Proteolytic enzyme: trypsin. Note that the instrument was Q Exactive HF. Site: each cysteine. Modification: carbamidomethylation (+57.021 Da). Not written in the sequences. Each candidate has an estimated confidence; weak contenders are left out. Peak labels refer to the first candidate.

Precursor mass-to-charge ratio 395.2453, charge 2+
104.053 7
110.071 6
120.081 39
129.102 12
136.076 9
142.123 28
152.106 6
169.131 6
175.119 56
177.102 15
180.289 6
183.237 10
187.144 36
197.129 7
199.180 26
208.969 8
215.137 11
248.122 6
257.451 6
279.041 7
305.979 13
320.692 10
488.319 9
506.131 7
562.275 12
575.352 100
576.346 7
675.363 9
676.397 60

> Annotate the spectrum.
175.119: y1 | 488.319: y4 | 575.352: y5 | 676.397: y6 | 215.137: b2 | 197.129: b2-H2O | 187.144: a2

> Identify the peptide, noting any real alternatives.
LTSSILR - fairly confident

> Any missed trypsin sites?
Count: 0.